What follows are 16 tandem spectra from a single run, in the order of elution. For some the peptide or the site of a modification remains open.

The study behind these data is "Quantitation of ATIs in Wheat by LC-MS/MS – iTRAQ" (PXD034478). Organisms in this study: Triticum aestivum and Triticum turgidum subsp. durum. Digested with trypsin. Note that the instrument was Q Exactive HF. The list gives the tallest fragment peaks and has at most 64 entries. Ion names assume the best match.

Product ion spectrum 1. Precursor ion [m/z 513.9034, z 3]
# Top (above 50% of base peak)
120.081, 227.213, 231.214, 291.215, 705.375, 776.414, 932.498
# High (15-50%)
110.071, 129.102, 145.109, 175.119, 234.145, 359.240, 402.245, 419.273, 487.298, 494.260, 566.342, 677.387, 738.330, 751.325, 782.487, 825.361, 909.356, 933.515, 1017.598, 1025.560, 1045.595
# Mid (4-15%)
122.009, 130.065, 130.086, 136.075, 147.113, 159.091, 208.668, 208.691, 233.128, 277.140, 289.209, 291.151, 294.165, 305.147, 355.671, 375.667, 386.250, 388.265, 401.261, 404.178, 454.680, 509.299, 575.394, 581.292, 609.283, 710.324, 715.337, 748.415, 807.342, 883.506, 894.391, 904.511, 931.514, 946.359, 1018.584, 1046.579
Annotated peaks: 291.215 y1; 419.273 y2; 566.342 y3; 715.337 y4; 294.165 b2; 609.283 b4; 305.147 b4^2; 738.330 b5; 825.361 b6; 401.261 y2-H2O; 402.245 y2-NH3; 277.140 b2-NH3; 807.342 b6-H2O; 404.178 b6-H2O^2; 581.292 a4; 110.071 immonium H; 120.081 immonium F; 159.091 immonium W; 145.109 intact tag
Match: HREWESC(+45.99)FQK(+144.10)
Estimated confidence: 99%
Also possible: none
PTMs: methylthio (MMTS) blocking on C7 and an iTRAQ 4-plex tag on K10
Molecular formula: C64[13C]3H98N19[15N]O18S2
Backbone bonds with an ion: 7 of 9
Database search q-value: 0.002

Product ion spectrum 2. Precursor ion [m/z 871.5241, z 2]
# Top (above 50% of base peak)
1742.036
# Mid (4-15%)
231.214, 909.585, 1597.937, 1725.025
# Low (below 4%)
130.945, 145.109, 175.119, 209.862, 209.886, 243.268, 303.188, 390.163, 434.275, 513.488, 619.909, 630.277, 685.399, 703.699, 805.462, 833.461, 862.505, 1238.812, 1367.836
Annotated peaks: 175.119 y1; 909.585 y8; 1238.812 y10; 619.909 y10^2; 1367.836 y11; 833.461 b5; 685.399 b10^2; 805.462 a5; 862.505 p-H2O^2; 1742.036 p; 145.109 intact tag
Match: (+144.10)-TEEGK(+144.10)PLVLNVVR
Estimated confidence: 90%
Also possible: none
PTMs: an iTRAQ 4-plex tag on the N-terminus and an iTRAQ 4-plex tag on K5
Molecular formula: C72[13C]6H136N20[15N]2O22
Backbone bonds with an ion: 5 of 12
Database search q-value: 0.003

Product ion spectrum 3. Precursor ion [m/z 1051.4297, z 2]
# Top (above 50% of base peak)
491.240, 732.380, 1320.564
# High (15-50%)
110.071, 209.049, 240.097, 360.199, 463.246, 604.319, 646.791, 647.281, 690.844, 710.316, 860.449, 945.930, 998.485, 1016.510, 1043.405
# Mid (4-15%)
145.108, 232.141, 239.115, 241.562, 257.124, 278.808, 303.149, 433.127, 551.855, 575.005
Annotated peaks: 232.141 b1; 360.199 b2; 491.240 b3; 604.319 b4; 732.380 b5; 860.449 b6; 1320.564 b10; 710.316 b11^2; 1016.510 b8-H2O; 463.246 a3; 257.124 int(QQ); 110.071 immonium H; 145.108 intact tag
Match: (+144.10)-SQMLQQSSC(+45.99)HVMQQQC(+45.99)
Estimated confidence: 99%
Also possible: none
PTMs: an iTRAQ 4-plex tag on the N-terminus, methylthio (MMTS) blocking on C9 and methylthio (MMTS) blocking on C16
Molecular formula: C78[13C]3H136N25[15N]O27S6
Backbone bonds with an ion: 8 of 15
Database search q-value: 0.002

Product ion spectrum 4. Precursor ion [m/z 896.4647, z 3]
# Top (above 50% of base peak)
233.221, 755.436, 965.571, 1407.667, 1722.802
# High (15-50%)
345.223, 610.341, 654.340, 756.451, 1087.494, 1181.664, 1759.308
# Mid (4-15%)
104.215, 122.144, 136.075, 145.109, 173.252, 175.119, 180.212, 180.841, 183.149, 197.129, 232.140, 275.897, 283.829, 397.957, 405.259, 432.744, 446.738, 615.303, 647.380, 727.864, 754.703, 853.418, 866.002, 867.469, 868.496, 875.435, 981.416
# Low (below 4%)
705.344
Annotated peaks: 175.119 y1; 232.140 y2; 345.223 y3; 755.436 y7; 965.571 y9; 1181.664 y11; 1407.667 b13; 1722.802 b16; 197.129 int(PV); 145.109 intact tag
Match: (+144.10)-DHDRPALAGAGSDVTDPIPVVDLGR
Estimated confidence: 85%
Also possible: none
PTMs: an iTRAQ 4-plex tag on the N-terminus
Molecular formula: C112[13C]3H187N34[15N]O39
Backbone bonds with an ion: 7 of 24
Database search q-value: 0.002
From protein: Fe2OG dioxygenase domain-containing protein (TRITD_7Bv1G015350, A0A9R0ZSK2)

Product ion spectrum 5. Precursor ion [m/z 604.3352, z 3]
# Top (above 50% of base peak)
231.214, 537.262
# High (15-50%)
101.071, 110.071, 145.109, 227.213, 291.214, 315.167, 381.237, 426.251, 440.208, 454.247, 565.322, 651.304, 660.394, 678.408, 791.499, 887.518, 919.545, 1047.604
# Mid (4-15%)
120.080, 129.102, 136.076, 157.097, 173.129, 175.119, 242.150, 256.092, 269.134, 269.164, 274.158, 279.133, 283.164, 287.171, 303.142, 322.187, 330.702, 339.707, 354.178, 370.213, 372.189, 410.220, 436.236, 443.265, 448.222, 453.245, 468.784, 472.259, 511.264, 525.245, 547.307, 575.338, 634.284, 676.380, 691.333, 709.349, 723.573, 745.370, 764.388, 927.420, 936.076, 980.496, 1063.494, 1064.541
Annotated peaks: 291.214 y1; 440.208 y2; 537.262 y3; 269.134 y3^2; 651.304 y4; 764.388 y5; 678.408 b5; 339.707 b5^2; 919.545 b7; 1047.604 b8; 634.284 y4-NH3; 660.394 b5-H2O; 330.702 b5-H2O^2; 453.245 int(QLNP); 101.071 immonium Q; 110.071 immonium H; 145.109 intact tag
Match: (+144.10)-IHPSVLQQLNPC(+45.99)K(+144.10)
Estimated confidence: 99%
Also possible: none
PTMs: an iTRAQ 4-plex tag on the N-terminus, methylthio (MMTS) blocking on C12 and an iTRAQ 4-plex tag on K13
Molecular formula: C74[13C]6H135N21[15N]2O20S2
Backbone bonds with an ion: 7 of 12
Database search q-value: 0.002

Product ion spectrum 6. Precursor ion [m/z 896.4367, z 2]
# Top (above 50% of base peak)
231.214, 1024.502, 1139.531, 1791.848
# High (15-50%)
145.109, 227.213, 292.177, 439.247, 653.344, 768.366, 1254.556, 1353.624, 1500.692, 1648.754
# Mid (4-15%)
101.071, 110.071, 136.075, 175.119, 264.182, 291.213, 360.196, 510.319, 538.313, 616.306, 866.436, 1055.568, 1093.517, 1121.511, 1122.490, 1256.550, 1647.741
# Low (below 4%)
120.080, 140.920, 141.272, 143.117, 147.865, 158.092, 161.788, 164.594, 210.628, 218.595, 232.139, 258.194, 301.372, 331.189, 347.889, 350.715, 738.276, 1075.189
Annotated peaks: 175.119 y1; 232.139 y2; 360.196 y3; 866.436 y7; 1024.502 y9; 1139.531 y10; 1254.556 y11; 1353.624 y12; 1500.692 y13; 292.177 b1; 439.247 b2; 538.313 b3; 653.344 b4; 768.366 b5; 158.092 y1-NH3; 1121.511 y10-H2O; 264.182 a1; 510.319 a3; 101.071 immonium Q; 120.080 immonium F; 136.075 immonium Y; 145.109 intact tag
Match: (+144.10)-FFVDN(+0.98)GTYLTEQGR
Estimated confidence: 99%
Also possible: none
PTMs: an iTRAQ 4-plex tag on the N-terminus and deamidation on N5
Molecular formula: C78[13C]3H118N19[15N]O26
Backbone bonds with an ion: 9 of 13
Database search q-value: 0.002

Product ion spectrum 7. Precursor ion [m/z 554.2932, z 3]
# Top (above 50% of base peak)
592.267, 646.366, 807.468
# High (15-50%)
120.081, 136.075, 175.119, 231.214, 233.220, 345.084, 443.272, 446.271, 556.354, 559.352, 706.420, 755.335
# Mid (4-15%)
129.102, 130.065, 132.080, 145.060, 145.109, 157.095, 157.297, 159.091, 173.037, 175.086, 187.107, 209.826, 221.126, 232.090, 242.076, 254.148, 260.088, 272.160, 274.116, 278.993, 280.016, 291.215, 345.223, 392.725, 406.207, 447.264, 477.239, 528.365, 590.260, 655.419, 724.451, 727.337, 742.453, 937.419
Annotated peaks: 175.119 y1; 345.223 y3; 446.271 y4; 559.352 y5; 706.420 y6; 807.468 y7; 406.207 b3; 477.239 b4; 592.267 b5; 755.335 b6; 727.337 a6; 254.148 int(ITG-H2O); 272.160 int(ITG); 120.081 immonium F; 136.075 immonium Y; 145.109 intact tag
Match: (+144.10)-SSSADYVTFITGLR
Estimated confidence: 50%
Also possible: (+144.10)-SSSADYVTFITGIR (50%)

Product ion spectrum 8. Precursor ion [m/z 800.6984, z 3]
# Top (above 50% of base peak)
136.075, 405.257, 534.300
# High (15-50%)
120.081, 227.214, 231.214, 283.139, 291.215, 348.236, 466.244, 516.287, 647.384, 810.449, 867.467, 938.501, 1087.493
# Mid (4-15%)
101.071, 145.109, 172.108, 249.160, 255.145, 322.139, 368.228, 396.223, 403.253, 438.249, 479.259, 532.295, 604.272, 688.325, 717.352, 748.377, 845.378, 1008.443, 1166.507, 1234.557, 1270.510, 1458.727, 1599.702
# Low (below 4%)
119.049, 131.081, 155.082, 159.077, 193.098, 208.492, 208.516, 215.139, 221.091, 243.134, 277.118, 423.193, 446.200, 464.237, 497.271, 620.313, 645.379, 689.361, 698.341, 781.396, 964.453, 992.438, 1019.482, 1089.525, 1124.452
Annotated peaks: 291.215 y1; 348.236 y2; 405.257 y3; 534.300 y4; 647.384 y5; 810.449 y6; 867.467 y7; 938.501 y8; 1087.493 y9; 1234.557 y10; 159.077 b2; 322.139 b3; 604.272 b6; 717.352 b7; 1019.482 b10; 1166.507 b11; 516.287 y4-H2O; 131.081 a2; 689.361 a7; 155.082 int(PG); 193.098 int(GY-CO); 215.139 int(IT); 221.091 int(GY); 243.134 int(LE); 283.139 int(PGQ); 396.223 int(PGQI); 446.200 int(YPGQ); 497.271 int(PGQIT); 101.071 immonium Q; 120.081 immonium F; 136.075 immonium Y; 145.109 intact tag
Match: SAYPGQITSNM(+15.99)FC(+45.99)AGYLEGGK(+144.10)
Estimated confidence: 99%
Also possible: none
PTMs: oxidation on M11, methylthio (MMTS) blocking on C13 and an iTRAQ 4-plex tag on K21
Molecular formula: C101[13C]3H158N25[15N]O33S3
Backbone bonds with an ion: 15 of 20
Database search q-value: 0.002
From protein: Serine protease 1 (PRSS1, P00760)

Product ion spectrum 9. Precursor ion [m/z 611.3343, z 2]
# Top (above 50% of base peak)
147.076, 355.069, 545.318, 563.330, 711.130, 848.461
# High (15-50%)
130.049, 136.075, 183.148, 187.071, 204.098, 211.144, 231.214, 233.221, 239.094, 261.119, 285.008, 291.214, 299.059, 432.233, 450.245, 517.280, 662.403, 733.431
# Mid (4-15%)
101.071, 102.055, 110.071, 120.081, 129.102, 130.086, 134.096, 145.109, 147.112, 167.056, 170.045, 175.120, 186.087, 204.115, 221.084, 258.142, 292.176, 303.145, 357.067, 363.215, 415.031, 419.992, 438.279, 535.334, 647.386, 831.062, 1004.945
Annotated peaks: 147.076 y1; 204.098 y2; 261.119 y3; 292.176 b1; 363.215 b2; 450.245 b3; 563.330 b4; 662.403 b5; 733.431 b6; 848.461 b7; 130.049 y1-NH3; 186.087 y2-H2O; 187.071 y2-NH3; 432.233 b3-H2O; 545.318 b4-H2O; 535.334 a4; 101.071 immonium Q; 120.081 immonium F; 145.109 intact tag
Match: (+144.10)-FASIVADIGGQ
Estimated confidence: 99%
Also possible: none
PTMs: an iTRAQ 4-plex tag on the N-terminus
Molecular formula: C52[13C]3H88N13[15N]O17
Backbone bonds with an ion: 10 of 10
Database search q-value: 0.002

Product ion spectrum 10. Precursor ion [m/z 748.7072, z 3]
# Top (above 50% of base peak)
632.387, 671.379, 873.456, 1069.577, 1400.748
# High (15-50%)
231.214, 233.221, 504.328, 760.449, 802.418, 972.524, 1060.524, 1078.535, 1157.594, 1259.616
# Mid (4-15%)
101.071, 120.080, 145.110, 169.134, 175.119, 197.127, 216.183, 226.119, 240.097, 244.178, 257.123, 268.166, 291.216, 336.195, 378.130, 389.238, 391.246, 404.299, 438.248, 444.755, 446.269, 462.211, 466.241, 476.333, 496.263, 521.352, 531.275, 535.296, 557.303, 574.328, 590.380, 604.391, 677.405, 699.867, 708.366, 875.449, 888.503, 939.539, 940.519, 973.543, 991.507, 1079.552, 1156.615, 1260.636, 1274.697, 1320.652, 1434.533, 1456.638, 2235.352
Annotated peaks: 175.119 y1; 446.269 y4; 574.328 y5; 671.379 y6; 336.195 y6^2; 802.418 y7; 873.456 y8; 244.178 b1; 391.246 b2; 504.328 b3; 632.387 b4; 760.449 b5; 888.503 b6; 557.303 y5-NH3; 216.183 a1; 476.333 a3; 604.391 a4; 101.071 immonium Q; 120.080 immonium F; 145.110 intact tag
Match: (+144.10)-VFLQQQC(+45.99)SPM(+15.99)AMPQSLAR as its M+3 isotope
Estimated confidence: 90%
Also possible: none
PTMs: an iTRAQ 4-plex tag on the N-terminus, methylthio (MMTS) blocking on C7 and oxidation on M10
Molecular formula: C92[13C]3H157N26[15N]O27S4
Backbone bonds with an ion: 12 of 17
From protein: Low molecular weight glutenin subunit (lmw-gs type-1, Q9XGE9)

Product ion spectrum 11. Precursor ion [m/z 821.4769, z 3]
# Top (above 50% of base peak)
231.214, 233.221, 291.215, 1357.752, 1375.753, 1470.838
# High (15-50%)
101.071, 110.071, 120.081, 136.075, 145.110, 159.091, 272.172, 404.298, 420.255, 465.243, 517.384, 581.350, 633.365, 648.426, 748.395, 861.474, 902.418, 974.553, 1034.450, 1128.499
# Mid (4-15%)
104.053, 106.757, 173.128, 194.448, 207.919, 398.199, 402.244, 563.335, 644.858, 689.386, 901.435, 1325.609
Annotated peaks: 291.215 y1; 420.255 y2; 633.365 y4; 748.395 y5; 861.474 y6; 974.553 y7; 563.335 b9^2; 644.858 b10^2; 1375.753 b11; 402.244 y2-H2O; 1357.752 b11-H2O; 1470.838 b12-H2O; 136.075 immonium Y; 145.110 intact tag
Match: (+144.10)-TLILRPDATYSILIDNVEK(+144.10)
Estimated confidence: 90%
Also possible: none
PTMs: an iTRAQ 4-plex tag on the N-terminus and an iTRAQ 4-plex tag on K19
Molecular formula: C106[13C]6H188N26[15N]2O33
Backbone bonds with an ion: 9 of 18
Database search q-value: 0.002

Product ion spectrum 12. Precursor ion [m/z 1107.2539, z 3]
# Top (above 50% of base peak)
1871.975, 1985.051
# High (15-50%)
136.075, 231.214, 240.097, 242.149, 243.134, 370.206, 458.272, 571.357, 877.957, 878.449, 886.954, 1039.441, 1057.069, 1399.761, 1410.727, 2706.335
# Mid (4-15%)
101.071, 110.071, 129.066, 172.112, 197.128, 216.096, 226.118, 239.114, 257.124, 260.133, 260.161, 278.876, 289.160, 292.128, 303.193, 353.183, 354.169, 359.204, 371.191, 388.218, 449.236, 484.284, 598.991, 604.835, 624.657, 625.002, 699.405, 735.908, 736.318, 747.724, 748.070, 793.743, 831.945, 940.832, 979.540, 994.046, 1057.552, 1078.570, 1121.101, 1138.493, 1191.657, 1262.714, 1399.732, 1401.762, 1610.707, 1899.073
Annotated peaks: 260.161 y2; 388.218 y3; 260.133 b1; 359.204 b2; 458.272 b3; 571.357 b4; 699.405 b5; 1078.570 b8; 1191.657 b9; 1262.714 b10; 1399.761 b11; 735.908 b12^2; 886.954 b15^2; 1871.975 b16; 1985.051 b17; 1057.069 b18^2; 1121.101 b19^2; 2706.335 b23; 242.149 y2-H2O; 243.134 y2-NH3; 370.206 y3-H2O; 371.191 y3-NH3; 484.284 y4-NH3; 877.957 b15-H2O^2; 878.449 b15-NH3^2; 216.096 int(SQ); 257.124 int(QQ); 292.128 int(YQ); 101.071 immonium Q; 110.071 immonium H; 136.075 immonium Y
Match: (+144.10)-DVVLQQHNIAHASSQVLQQSSYQLLQQL
Estimated confidence: 99%
Also possible: none
PTMs: an iTRAQ 4-plex tag on the N-terminus
Molecular formula: C142[13C]3H235N42[15N]O46
Backbone bonds with an ion: 18 of 27
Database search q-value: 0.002

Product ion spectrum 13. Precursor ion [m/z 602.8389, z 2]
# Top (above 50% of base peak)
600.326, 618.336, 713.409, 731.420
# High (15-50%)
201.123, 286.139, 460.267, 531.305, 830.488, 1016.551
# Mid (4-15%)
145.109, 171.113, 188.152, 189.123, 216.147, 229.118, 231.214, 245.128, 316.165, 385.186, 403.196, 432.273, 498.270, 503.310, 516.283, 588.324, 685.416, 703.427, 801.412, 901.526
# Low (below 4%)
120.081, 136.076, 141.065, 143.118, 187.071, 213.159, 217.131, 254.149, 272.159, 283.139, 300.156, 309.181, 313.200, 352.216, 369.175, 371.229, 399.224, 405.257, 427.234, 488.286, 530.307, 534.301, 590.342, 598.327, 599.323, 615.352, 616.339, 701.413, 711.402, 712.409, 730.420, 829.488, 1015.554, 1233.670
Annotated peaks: 189.123 y2; 216.147 b1; 313.200 b2; 460.267 b3; 531.305 b4; 618.336 b5; 731.420 b6; 830.488 b7; 901.526 b8; 1016.551 b9; 171.113 y2-H2O; 286.139 y3-H2O; 600.326 b5-H2O; 713.409 b6-H2O; 188.152 a1; 432.273 a3; 503.310 a4; 590.342 a5; 703.427 a6; 187.071 int(AD); 201.123 int(SI); 213.159 int(IV); 217.131 int(PF-CO); 229.118 int(DI); 245.128 int(PF); 254.149 int(ASI-H2O); 272.159 int(ASI); 300.156 int(ADI); 316.165 int(PFA); 371.229 int(ASIV); 399.224 int(IVAD); 403.196 int(PFAS); 516.283 int(PFASI); 615.352 int(PFASIV); 120.081 immonium F; 145.109 intact tag
Match: (+144.10)-APFASIVADIG
Estimated confidence: 99%
Also possible: none
PTMs: an iTRAQ 4-plex tag on the N-terminus
Molecular formula: C53[13C]3H89N12[15N]O16
Backbone bonds with an ion: 9 of 10
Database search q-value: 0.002

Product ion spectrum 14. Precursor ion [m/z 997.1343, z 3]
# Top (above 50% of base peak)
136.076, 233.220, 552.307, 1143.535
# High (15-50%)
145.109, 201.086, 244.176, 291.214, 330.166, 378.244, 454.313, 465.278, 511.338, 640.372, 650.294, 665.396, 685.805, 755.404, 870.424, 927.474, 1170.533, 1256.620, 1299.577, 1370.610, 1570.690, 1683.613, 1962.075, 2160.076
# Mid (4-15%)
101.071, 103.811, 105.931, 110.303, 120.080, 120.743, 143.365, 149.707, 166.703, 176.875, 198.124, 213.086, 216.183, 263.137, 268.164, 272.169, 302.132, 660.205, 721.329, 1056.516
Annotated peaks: 291.214 y1; 378.244 y2; 465.278 y3; 552.307 y4; 665.396 y5; 927.474 y7; 1056.516 y8; 1143.535 y9; 1256.620 y10; 244.176 b1; 511.338 b4; 640.372 b5; 755.404 b6; 870.424 b7; 1170.533 b10; 1299.577 b11; 1370.610 b12; 1570.690 b14; 216.183 a1; 201.086 int(EA); 268.164 int(PGL); 330.166 int(LSE); 101.071 immonium Q; 136.076 immonium Y; 145.109 intact tag
Match: (+144.10)-VPGLEDDN(+0.98)GQEAAEYLSEC(+45.99)LLSSSK(+144.10)
Estimated confidence: 90%
Also possible: (+144.10)-VPGLEDDNGQ(+0.98)EAAEYLSEC(+45.99)LLSSSK(+144.10) (5%)
PTMs: an iTRAQ 4-plex tag on the N-terminus, deamidation on N8, methylthio (MMTS) blocking on C19 and an iTRAQ 4-plex tag on K25
Molecular formula: C120[13C]6H201N29[15N]2O48S2
Backbone bonds with an ion: 18 of 24
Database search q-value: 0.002

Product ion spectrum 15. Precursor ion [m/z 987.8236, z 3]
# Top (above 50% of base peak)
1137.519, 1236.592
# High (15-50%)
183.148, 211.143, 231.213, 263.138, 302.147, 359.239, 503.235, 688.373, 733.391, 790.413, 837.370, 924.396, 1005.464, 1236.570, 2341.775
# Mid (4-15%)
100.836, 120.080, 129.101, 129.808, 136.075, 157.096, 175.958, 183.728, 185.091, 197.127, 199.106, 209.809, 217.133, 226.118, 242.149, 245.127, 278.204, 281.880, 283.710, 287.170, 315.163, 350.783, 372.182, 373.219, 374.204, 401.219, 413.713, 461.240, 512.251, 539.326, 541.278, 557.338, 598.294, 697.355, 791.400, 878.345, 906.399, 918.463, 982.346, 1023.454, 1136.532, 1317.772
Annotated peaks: 790.413 y9; 359.239 b2; 557.338 b4; 688.373 b5; 837.370 b6; 924.396 b7; 1023.454 b8; 1137.519 b9; 1236.592 b10; 157.096 y2-H2O; 315.163 y4-H2O; 372.182 y5-H2O; 539.326 b4-H2O; 906.399 b7-H2O; 1005.464 b8-H2O; 183.148 int(LP-CO); 197.127 int(VP); 199.106 int(PT); 211.143 int(LP); 217.133 int(PF-CO); 245.127 int(PF); 302.147 int(PFG); 374.204 int(PLY); 401.219 int(VPFG); 461.240 int(PLYS); 120.080 immonium F; 136.075 immonium Y
Match: (+144.10)-TLPTMC(+45.99)SVNVPLYSSTTSVPFGVGTGVG
Estimated confidence: 90%
Also possible: none
PTMs: an iTRAQ 4-plex tag on the N-terminus and methylthio (MMTS) blocking on C6
Molecular formula: C127[13C]3H209N30[15N]O41S3
Backbone bonds with an ion: 9 of 27
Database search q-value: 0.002

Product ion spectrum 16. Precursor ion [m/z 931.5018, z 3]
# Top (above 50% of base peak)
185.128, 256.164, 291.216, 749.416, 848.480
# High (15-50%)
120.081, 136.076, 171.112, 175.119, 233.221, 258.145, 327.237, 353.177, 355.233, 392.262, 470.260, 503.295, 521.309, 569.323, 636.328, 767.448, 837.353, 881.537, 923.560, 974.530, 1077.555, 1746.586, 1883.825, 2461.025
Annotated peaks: 291.216 y1; 392.262 y2; 521.309 y3; 636.328 y4; 749.416 y5; 848.480 y6; 185.128 b2; 256.164 b3; 355.233 b4; 923.560 b10; 503.295 y3-H2O; 327.237 a4; 171.112 int(AV); 470.260 int(PSSVV); 120.081 immonium F
Match: IAAVPSSVVVLTEETFDSVVLDETK(+144.10)
Estimated confidence: 90%
Also possible: none
PTMs: an iTRAQ 4-plex tag on K25
Molecular formula: C122[13C]3H206N27[15N]O43
Backbone bonds with an ion: 10 of 24
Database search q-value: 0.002